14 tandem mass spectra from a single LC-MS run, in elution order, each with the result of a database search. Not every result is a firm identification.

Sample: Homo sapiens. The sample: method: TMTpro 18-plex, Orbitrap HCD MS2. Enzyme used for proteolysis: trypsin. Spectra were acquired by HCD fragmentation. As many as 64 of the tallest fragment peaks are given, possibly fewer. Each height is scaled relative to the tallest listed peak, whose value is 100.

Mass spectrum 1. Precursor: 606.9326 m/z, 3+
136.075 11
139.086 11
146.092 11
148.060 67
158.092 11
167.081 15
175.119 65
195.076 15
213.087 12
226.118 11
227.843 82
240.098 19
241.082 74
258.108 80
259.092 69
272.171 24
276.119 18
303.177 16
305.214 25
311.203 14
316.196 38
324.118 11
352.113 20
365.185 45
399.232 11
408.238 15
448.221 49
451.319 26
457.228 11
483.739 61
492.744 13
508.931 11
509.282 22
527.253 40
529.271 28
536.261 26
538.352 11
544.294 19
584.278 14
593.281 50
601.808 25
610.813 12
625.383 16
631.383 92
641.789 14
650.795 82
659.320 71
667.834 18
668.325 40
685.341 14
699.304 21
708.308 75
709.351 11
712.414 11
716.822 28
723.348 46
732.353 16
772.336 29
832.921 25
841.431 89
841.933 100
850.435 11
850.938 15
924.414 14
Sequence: [+304.2071]-SRT[+79.9663]PSASNDDQQE
Confidence in the match: moderate, 70%
Other possibilities: [+304.2071]-S[+79.9663]RTPSASNDDQQE [very weak, 30%]
Precursor neutral mass: 1817.776 Da
Explained peaks (best match):
148.060 → y1
276.119 → y2
365.185 → b3^2
457.228 → b5^2
492.744 → b6^2
536.261 → b7^2
593.281 → b8^2
650.795 → b9^2
708.308 → b10^2
772.336 → b11^2
258.108 → y2-H2O
259.092 → y2-NH3
631.383 → b3-H3PO4
316.196 → b3-H3PO4^2
408.238 → b5-H3PO4^2
448.221 → b5-H2O^2
483.739 → b6-H2O^2
527.253 → b7-H2O^2
544.294 → b8-H3PO4^2
584.278 → b8-H2O^2
601.808 → b9-H3PO4^2
641.789 → b9-H2O^2
659.320 → b10-H3PO4^2
699.304 → b10-H2O^2
723.348 → b11-H3PO4^2
305.214 → whole tag

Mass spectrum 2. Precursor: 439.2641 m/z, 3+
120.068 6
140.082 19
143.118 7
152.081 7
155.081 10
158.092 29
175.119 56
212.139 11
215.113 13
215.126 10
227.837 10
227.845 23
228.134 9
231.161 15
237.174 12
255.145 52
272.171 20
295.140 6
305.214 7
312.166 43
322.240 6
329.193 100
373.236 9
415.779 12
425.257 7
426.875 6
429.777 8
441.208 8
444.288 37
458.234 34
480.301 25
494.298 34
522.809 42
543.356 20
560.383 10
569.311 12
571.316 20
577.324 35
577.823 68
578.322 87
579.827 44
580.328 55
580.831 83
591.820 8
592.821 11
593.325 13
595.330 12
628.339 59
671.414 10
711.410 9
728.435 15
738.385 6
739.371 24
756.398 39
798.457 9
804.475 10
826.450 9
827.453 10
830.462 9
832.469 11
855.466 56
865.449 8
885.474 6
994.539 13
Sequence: [+304.2071]-RVQGLEGPR
Confidence in the match: very strong, 99%
Other possibilities: none found
Monoisotopic mass: 1314.7693 Da
Precursor neutral mass: 1314.770 Da
Residues whose order the peaks leave open: none
Explained peaks:
175.119 → y1
272.171 → y2
329.193 → y3
458.234 → y4
571.316 → y5
628.339 → y6
756.398 → y7
855.466 → y8
231.161 → b1^2
560.383 → b2
373.236 → b4^2
429.777 → b5^2
494.298 → b6^2
522.809 → b7^2
158.092 → y1-NH3
255.145 → y2-NH3
312.166 → y3-NH3
441.208 → y4-NH3
738.385 → y7-H2O
739.371 → y7-NH3
543.356 → b2-NH3
671.414 → b3-NH3
728.435 → b4-NH3
155.081 → GP internal
228.134 → VQ internal
305.214 → whole tag

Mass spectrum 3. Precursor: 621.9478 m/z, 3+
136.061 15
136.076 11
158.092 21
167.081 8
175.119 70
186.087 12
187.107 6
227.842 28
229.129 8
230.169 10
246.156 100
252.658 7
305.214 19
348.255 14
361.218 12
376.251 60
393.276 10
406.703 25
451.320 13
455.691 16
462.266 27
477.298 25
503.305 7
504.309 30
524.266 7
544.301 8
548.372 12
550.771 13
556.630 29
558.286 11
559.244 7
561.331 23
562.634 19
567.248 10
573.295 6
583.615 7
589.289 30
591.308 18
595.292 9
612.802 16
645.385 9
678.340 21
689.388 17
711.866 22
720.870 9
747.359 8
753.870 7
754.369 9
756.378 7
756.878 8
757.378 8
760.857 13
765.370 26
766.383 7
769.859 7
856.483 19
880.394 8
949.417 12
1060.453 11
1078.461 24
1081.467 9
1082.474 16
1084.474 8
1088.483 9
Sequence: [+304.2071]-ATPAQT[+79.9663]PRS[+79.9663]EDAR
Confidence in the match: very strong, 99%
Other possibilities: none found
Monoisotopic mass: 1862.8250 Da
Precursor neutral mass: 1862.822 Da
Residues whose order the peaks leave open: P3-A4, Q5-T6, P7-D11
Explained peaks:
175.119 → y1
246.156 → y2
455.691 → y7^2
376.251 → b1
477.298 → b2
645.385 → b4
158.092 → y1-NH3
229.129 → y2-NH3
559.244 → y5-H3PO4
406.703 → y7-H3PO4^2
856.483 → b6-H3PO4
760.857 → b11-H3PO4^2
348.255 → a1
589.289 → precursor-H3PO4^3
305.214 → whole tag

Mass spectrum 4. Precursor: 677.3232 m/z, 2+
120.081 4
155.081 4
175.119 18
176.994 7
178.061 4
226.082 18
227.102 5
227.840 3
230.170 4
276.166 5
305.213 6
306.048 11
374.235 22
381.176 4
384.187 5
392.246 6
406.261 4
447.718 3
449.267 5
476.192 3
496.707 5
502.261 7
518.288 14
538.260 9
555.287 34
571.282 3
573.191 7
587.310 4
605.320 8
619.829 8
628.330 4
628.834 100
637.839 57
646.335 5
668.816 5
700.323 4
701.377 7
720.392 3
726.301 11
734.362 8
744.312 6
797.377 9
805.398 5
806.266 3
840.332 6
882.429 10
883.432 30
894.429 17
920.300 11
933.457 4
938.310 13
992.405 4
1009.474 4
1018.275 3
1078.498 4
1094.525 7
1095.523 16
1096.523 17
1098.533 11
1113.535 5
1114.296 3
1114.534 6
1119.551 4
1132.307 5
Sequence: [+304.2071]-S[+79.9663]PTEPGPER
Confidence in the match: strong, 90%
Other possibilities: none found
Monoisotopic mass: 1352.6298 Da
Precursor neutral mass: 1352.632 Da
Residues whose order the peaks leave open: P2-E4, P5-E8
Explained peaks:
175.119 → y1
555.287 → y5
882.429 → y8
384.187 → y3-NH3
538.260 → y5-NH3
701.377 → b4-H3PO4
628.330 → precursor-H3PO4^2
668.816 → precursor-NH3^2
305.213 → whole tag

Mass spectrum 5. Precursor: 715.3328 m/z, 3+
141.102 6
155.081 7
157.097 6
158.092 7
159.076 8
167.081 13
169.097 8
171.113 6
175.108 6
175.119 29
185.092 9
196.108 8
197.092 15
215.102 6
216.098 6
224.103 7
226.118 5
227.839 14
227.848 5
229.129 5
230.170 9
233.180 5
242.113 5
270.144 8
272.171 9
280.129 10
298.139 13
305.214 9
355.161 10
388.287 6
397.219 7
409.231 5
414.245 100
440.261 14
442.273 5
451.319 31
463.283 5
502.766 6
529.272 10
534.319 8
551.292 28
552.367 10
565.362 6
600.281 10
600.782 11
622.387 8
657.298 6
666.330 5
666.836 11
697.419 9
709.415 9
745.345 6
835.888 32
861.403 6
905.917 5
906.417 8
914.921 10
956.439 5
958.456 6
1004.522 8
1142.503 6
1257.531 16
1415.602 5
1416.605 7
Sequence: [+42.0106]-ATTGTPTADRGDAAATDDPAAR
Confidence in the match: strong, 90%
Other possibilities: none found
Monoisotopic mass: 2142.9778 Da
Precursor neutral mass: 2142.977 Da
Residues whose order the peaks leave open: A1-T2, G4-T5, P6-D12, T16-D17, P19-A21
Explained peaks:
175.119 → y1
414.245 → y4
529.272 → y5
745.345 → y7
958.456 → y10
835.888 → y17^2
914.921 → y19^2
215.102 → b2
158.092 → y1-NH3
229.129 → y2-NH3
397.219 → y4-NH3
905.917 → y19-H2O^2
906.417 → y19-NH3^2
956.439 → y20-H2O^2
197.092 → b2-H2O
298.139 → b3-H2O
355.161 → b4-H2O
270.144 → PTA internal

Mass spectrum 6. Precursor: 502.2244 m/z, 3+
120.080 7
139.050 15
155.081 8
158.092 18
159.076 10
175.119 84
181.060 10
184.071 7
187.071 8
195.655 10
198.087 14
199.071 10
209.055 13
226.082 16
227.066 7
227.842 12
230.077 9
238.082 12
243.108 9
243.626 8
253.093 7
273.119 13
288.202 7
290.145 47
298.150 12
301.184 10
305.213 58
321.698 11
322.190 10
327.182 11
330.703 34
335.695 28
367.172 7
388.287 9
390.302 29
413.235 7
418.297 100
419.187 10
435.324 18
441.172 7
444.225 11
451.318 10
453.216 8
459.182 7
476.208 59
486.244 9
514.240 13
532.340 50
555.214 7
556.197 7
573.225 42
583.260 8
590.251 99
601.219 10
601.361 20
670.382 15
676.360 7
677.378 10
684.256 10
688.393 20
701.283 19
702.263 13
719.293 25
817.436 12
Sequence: [+304.2071]-LNS[+79.9663]SENGEDR
Confidence in the match: strong, 85%
Other possibilities: [+304.2071]-LNSS[+79.9663]ENGEDR [very weak, 15%]
Monoisotopic mass: 1503.6527 Da
Precursor neutral mass: 1503.651 Da
Residues whose order the peaks leave open: S3-S4
Explained peaks (best match):
175.119 → y1
290.145 → y2
419.187 → y3
476.208 → y4
590.251 → y5
719.293 → y6
418.297 → b1
532.340 → b2
158.092 → y1-NH3
273.119 → y2-NH3
459.182 → y4-NH3
573.225 → y5-NH3
701.283 → y6-H2O
702.263 → y6-NH3
601.361 → b3-H3PO4
688.393 → b4-H3PO4
817.436 → b5-H3PO4
390.302 → a1
159.076 → GE-CO internal
187.071 → GE internal
305.213 → whole tag

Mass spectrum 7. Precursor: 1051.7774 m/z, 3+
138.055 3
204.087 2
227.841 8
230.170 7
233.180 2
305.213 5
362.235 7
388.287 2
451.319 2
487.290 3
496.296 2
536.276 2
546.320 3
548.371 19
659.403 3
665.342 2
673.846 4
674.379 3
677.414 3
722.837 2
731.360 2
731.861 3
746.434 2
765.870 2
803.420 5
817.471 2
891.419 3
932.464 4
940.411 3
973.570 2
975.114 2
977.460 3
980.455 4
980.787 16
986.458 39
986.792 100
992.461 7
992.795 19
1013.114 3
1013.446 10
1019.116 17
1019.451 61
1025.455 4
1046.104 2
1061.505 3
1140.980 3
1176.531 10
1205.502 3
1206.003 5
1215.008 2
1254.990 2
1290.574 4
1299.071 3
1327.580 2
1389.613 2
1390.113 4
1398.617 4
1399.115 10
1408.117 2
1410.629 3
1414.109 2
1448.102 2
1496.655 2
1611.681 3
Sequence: [+304.2071]-GPSQEEEDNHS[+79.9663]DEEDRAS[+79.9663]EPK[+304.2071]
Confidence in the match: very strong, 99%
Other possibilities: none found
Monoisotopic mass: 3152.3106 Da
Precursor neutral mass: 3152.310 Da
Residues whose order the peaks leave open: P2-S3, H10-D12, E13-D15, R16-S18
Explained peaks:
451.319 → y1
548.371 → y2
677.414 → y3
536.276 → y6^2
722.837 → y9^2
362.235 → b1
546.320 → b3
674.379 → b4
803.420 → b5
932.464 → b6
1061.505 → b7
1176.531 → b8
1290.574 → b9
659.403 → y3-H2O
746.434 → y4-H3PO4
817.471 → y5-H3PO4
973.570 → y6-H3PO4
487.290 → y6-H3PO4^2
673.846 → y9-H3PO4^2
731.360 → y10-H3PO4^2
940.411 → y13-H3PO4^2
1496.655 → b11-H3PO4
1611.681 → b12-H3PO4
1019.116 → precursor-H3PO4^3
1046.104 → precursor-NH3^3
305.213 → whole tag
731.861 → y10-H3PO4^2+i
1019.451 → precursor-H3PO4^3+i

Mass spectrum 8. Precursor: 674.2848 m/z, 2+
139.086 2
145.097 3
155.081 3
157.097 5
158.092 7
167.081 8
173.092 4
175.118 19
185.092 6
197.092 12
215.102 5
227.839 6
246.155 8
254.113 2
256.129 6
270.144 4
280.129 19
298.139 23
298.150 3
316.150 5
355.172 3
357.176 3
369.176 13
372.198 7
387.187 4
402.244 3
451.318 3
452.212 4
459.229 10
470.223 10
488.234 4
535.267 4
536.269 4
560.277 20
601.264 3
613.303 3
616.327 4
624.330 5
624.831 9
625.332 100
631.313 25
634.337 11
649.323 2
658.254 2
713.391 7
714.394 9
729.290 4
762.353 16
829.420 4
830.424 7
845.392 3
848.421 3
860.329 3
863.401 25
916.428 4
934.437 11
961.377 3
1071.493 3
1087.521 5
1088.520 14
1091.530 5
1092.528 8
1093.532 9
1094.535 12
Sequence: [+42.0106]-ATTATMATSGS[+79.9663]AR
Confidence in the match: moderate, 65%
Other possibilities: [+42.0106]-ATTATMATS[+79.9663]GSAR [very weak, 30%]
Precursor neutral mass: 1346.555 Da
Explained peaks (best match):
175.118 → y1
246.155 → y2
658.254 → y6
729.290 → y7
860.329 → y8
961.377 → y9
215.102 → b2
316.150 → b3
387.187 → b4
488.234 → b5
158.092 → y1-NH3
372.198 → y4-H3PO4
459.229 → y5-H3PO4
560.277 → y6-H3PO4
631.313 → y7-H3PO4
762.353 → y8-H3PO4
863.401 → y9-H3PO4
934.437 → y10-H3PO4
197.092 → b2-H2O
298.139 → b3-H2O
369.176 → b4-H2O
470.223 → b5-H2O
601.264 → b6-H2O
145.097 → TA-CO internal
155.081 → TA-H2O internal
173.092 → TA internal

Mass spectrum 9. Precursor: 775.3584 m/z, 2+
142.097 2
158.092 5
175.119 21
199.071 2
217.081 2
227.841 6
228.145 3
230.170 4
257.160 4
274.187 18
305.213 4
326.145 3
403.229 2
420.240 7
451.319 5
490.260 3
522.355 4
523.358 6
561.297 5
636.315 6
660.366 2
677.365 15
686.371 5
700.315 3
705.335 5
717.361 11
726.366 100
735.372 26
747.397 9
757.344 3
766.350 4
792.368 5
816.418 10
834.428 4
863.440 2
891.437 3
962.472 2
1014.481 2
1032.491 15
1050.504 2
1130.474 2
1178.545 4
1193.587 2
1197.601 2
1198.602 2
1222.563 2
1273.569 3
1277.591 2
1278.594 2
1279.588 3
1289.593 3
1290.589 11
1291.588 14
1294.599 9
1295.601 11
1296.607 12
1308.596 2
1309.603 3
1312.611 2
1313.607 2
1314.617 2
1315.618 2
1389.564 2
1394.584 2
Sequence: [+304.2071]-DTDS[+79.9663]SVASEVR
Confidence in the match: strong, 95%
Other possibilities: none found
Monoisotopic mass: 1548.6993 Da
Precursor neutral mass: 1548.702 Da
Residues whose order the peaks leave open: T2-D3
Explained peaks:
175.119 → y1
274.187 → y2
403.229 → y3
490.260 → y4
561.297 → y5
660.366 → y6
747.397 → y7
1130.474 → y10
420.240 → b1
636.315 → b3
158.092 → y1-NH3
257.160 → y2-NH3
816.418 → y8-H3PO4
1032.491 → y10-H3PO4
705.335 → b4-H3PO4
792.368 → b5-H3PO4
891.437 → b6-H3PO4
962.472 → b7-H3PO4
1178.545 → b9-H3PO4
726.366 → precursor-H3PO4^2
766.350 → precursor-H2O^2
199.071 → TD-H2O internal
217.081 → TD internal
305.213 → whole tag

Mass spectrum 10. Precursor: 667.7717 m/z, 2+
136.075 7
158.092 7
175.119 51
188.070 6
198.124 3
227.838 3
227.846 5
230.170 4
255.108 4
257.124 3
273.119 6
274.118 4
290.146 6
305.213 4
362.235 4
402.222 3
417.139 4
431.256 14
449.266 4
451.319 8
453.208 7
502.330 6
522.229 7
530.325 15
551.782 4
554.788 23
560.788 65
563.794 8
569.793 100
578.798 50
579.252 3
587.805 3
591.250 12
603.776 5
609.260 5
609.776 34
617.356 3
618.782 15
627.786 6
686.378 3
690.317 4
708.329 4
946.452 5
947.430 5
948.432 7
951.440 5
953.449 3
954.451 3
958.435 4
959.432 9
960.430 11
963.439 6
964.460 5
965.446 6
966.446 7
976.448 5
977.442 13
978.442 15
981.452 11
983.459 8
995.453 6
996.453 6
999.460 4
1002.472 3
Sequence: [+304.2071]-GS[+79.9663]VSS[+79.9663]YDR
Confidence in the match: very strong, 98%
Other possibilities: none found
Monoisotopic mass: 1333.5277 Da
Precursor neutral mass: 1333.529 Da
Residues whose order the peaks leave open: S2-S5
Explained peaks:
175.119 → y1
290.146 → y2
453.208 → y3
362.235 → b1
158.092 → y1-NH3
273.119 → y2-NH3
522.229 → y4-H3PO4
609.260 → y5-H3PO4
708.329 → y6-H3PO4
431.256 → b2-H3PO4
530.325 → b3-H3PO4
617.356 → b4-H3PO4
947.430 → b6-H3PO4
618.782 → precursor-H3PO4^2
136.075 → imm(Y)
305.213 → whole tag

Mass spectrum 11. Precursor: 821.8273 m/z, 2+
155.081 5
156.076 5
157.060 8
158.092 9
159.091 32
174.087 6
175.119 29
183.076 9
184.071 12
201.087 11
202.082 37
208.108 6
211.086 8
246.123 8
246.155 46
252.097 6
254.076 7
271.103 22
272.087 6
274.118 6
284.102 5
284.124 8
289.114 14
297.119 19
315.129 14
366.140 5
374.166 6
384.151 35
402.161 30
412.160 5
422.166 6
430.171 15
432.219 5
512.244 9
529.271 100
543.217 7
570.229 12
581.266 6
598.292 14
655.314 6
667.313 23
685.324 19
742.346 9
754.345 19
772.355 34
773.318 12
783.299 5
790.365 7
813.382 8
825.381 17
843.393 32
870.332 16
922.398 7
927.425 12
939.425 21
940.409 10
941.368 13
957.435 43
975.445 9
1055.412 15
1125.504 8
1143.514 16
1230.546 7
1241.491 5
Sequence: [+42.0106]-ASNSWNASSS[+79.9663]PGEAR
Confidence in the match: strong, 95%
Other possibilities: none found
Monoisotopic mass: 1641.6420 Da
Precursor neutral mass: 1641.640 Da
Residues whose order the peaks leave open: A1-S2, S9-S10, G12-E13
Explained peaks:
175.119 → y1
246.155 → y2
432.219 → y4
529.271 → y5
783.299 → y7
870.332 → y8
941.368 → y9
1055.412 → y10
1241.491 → y11
201.087 → b2
315.129 → b3
402.161 → b4
773.318 → b7
158.092 → y1-NH3
512.244 → y5-NH3
598.292 → y6-H3PO4
685.324 → y7-H3PO4
772.355 → y8-H3PO4
843.393 → y9-H3PO4
957.435 → y10-H3PO4
1143.514 → y11-H3PO4
1230.546 → y12-H3PO4
183.076 → b2-H2O
297.119 → b3-H2O
384.151 → b4-H2O
570.229 → b5-H2O
374.166 → a4
155.081 → PG internal
174.087 → SN-CO internal
184.071 → SN-H2O internal
202.082 → SN internal
246.123 → SW-CO internal
271.103 → SNS-H2O internal
274.118 → SW internal
284.124 → PGE internal
289.114 → SNS internal
159.091 → imm(W)

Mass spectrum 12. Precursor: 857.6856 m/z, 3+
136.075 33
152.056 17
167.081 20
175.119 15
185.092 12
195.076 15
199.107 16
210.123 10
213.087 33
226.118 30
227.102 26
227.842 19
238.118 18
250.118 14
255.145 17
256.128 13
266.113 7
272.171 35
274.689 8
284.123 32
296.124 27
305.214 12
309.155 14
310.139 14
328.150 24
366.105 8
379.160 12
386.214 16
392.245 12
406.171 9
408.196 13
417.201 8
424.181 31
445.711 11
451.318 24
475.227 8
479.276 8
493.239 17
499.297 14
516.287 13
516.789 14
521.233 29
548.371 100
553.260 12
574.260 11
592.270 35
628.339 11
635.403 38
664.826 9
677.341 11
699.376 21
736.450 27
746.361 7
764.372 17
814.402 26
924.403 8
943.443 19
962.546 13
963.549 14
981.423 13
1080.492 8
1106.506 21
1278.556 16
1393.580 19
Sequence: [+304.2071]-SSES[+79.9663]SC[+57.0215]GVDGDYEDAELNPR
Confidence in the match: moderate, 70%
Other possibilities: [+304.2071]-SSESS[+79.9663]C[+57.0215]GVDGDYEDAELNPR [very weak, 25%]
Precursor neutral mass: 2570.035 Da
Explained peaks (best match):
175.119 → y1
272.171 → y2
386.214 → y3
499.297 → y4
628.339 → y5
699.376 → y6
814.402 → y7
943.443 → y8
1106.506 → y9
1278.556 → y11
1393.580 → y12
392.245 → b1
479.276 → b2
255.145 → y2-NH3
677.341 → b4-H3PO4
764.372 → b5-H3PO4
924.403 → b6-H3PO4
981.423 → b7-H3PO4
1080.492 → b8-H3PO4
136.075 → imm(Y)
305.214 → whole tag

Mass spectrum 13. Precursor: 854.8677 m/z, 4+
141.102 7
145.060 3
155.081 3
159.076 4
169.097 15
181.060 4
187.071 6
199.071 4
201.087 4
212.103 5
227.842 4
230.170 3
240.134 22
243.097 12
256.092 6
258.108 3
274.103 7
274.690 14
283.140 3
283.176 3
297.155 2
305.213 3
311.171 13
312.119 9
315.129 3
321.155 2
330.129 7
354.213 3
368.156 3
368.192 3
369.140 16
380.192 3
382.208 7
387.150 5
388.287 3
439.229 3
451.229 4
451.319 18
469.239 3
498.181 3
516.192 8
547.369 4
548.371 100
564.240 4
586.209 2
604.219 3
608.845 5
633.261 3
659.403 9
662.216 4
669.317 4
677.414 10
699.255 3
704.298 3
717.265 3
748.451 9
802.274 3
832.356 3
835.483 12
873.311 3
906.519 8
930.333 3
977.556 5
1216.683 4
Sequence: [+42.0106]-AESGESGGPPGS[+79.9663]QDS[+79.9663]AAGAEGAGAPAAAASAEPK[+304.2071]
Confidence in the match: strong, 85%
Other possibilities: something else [very weak, 15%]
Monoisotopic mass: 3415.4415 Da
Precursor neutral mass: 3415.442 Da
Residues whose order the peaks leave open: A1-E2, S6-G8, P9-A24, P25-A27
Explained peaks:
451.319 → y1
548.371 → y2
274.690 → y2^2
677.414 → y3
748.451 → y4
835.483 → y5
906.519 → y6
977.556 → y7
1216.683 → y10
608.845 → y10^2
243.097 → b2
330.129 → b3
387.150 → b4
516.192 → b5
717.265 → b8
659.403 → y3-H2O
312.119 → b3-H2O
369.140 → b4-H2O
498.181 → b5-H2O
699.255 → b8-H2O
141.102 → AP-CO internal
145.060 → SG internal
155.081 → GP internal
159.076 → AS internal
169.097 → AP internal
187.071 → GE internal
201.087 → AE internal
212.103 → GGP internal
240.134 → APA internal
256.092 → ESG-H2O internal
258.108 → GAE internal
274.103 → ESG internal
297.155 → AGAP internal
311.171 → APAA internal
315.129 → GAEG internal
382.208 → PAAAA internal
469.239 → PAAAAS internal
662.216 → PPGS[+79.9663]QD internal
305.213 → whole tag

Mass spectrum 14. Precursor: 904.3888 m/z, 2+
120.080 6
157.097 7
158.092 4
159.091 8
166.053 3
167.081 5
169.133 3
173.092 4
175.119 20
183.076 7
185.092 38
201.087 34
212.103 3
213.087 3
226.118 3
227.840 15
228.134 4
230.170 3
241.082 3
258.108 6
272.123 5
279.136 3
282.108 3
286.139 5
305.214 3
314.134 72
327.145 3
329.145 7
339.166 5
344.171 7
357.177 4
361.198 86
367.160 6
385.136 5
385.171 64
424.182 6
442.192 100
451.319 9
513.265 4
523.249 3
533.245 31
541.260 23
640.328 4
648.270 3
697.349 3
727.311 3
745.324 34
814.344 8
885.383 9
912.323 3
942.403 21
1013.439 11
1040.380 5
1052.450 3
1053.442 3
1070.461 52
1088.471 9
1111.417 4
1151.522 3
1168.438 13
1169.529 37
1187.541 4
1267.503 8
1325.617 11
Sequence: [+42.0106]-AAEAGVVGAGAS[+79.9663]PDGDWR
Confidence in the match: very strong, 99%
Other possibilities: none found
Monoisotopic mass: 1806.7574 Da
Precursor neutral mass: 1806.763 Da
Residues whose order the peaks leave open: A1-A2, G10-A11, G15-D16
Explained peaks:
175.119 → y1
361.198 → y2
533.245 → y4
648.270 → y5
745.324 → y6
912.323 → y7
1040.380 → y9
1111.417 → y10
1168.438 → y11
1267.503 → y12
185.092 → b2
314.134 → b3
385.171 → b4
442.192 → b5
541.260 → b6
640.328 → b7
697.349 → b8
158.092 → y1-NH3
344.171 → y2-NH3
727.311 → y6-H2O
814.344 → y7-H3PO4
885.383 → y8-H3PO4
942.403 → y9-H3PO4
1013.439 → y10-H3PO4
1070.461 → y11-H3PO4
1169.529 → y12-H3PO4
1325.617 → y14-H3PO4
167.081 → b2-H2O
367.160 → b4-H2O
424.182 → b5-H2O
523.249 → b6-H2O
157.097 → a2
286.139 → a3
357.177 → a4
513.265 → a6
173.092 → AE-CO internal
183.076 → AE-H2O internal
201.087 → AE internal
213.087 → PD internal
228.134 → AGV internal
258.108 → EAG internal
272.123 → AEA internal
329.145 → AEAG internal
385.136 → PDGD internal
159.091 → imm(W)